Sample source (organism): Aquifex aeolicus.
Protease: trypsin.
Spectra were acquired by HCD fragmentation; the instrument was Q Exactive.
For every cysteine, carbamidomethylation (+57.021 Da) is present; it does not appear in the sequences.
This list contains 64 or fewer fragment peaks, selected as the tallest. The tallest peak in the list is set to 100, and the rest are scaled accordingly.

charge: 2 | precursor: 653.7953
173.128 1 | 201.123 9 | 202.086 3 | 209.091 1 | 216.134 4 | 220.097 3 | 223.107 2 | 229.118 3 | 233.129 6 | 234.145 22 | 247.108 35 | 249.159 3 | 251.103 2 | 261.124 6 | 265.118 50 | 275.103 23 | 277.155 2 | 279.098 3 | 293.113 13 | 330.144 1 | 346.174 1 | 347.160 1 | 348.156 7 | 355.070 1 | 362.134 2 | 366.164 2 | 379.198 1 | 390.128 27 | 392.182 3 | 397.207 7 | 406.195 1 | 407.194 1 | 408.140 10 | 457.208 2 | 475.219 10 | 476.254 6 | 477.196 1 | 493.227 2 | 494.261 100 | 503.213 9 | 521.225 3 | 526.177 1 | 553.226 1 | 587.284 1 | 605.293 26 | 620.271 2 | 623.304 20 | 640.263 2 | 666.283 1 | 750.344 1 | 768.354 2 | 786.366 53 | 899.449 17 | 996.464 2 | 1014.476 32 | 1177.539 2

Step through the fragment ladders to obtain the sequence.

The precursor m/z of 653.7953 at charge 2+ translates to a neutral mass of 1305.576 Da.

From a start of water plus a proton (19.018), the y ions read from the C-terminal end:
y2 234.145: +215.127 = a gap that could be K + S
y3 397.207: +163.062 = Y
y4 494.261: +97.054 = P
y5 623.304: +129.043 = E
y6 786.366: +163.062 = Y
y7 899.449: +113.083 = L/I
y8 1014.476: +115.027 = D
y9 1177.539: +163.063 = Y
From the last y ion to the whole peptide (MH+): 129.04 = E

The b-ion series, read from the N-terminus, with a start of 1.007 (one proton):
b2 293.113: +292.106 = a gap that could be E + Y
b3 408.140: +115.027 = D
b4 521.225: +113.085 = L/I

What the steps support is EYDLYEPY<215.127>; they leave the rest open. Each L may be isoleucine.

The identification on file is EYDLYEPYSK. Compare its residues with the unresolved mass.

- SK: calculated 215.127, observed 215.127
The peptide's calculated mass is 1305.576 Da.

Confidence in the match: 0.99
Marked peaks:
y4 494.261
y6 786.366
a2 265.118
y8 1014.476
b3-H2O 390.128
y5-H2O 605.293
b2-H2O 275.103
y2 234.145
y5 623.304
y7 899.449
b2 293.113
b3 408.140
int DL-CO 201.123
b4-H2O 503.213
int PYS 348.156
y3 397.207
int PY-CO 233.129
int PY 261.124
y4-H2O 476.254
y2-H2O 216.134
int DL 229.118
int YD 279.098
int YDL 392.182
b4 521.225
int LY-CO 249.159
y8-H2O 996.464
int LY 277.155
int YS 251.103
y9 1177.539
a4 493.227
y6-H2O 768.354
int YS-CO 223.107
int PYS-H2O 330.144
y3-H2O 379.198
int LYE 406.195
b5-H2O 666.283
int YEPY 553.226
int EPYS 477.196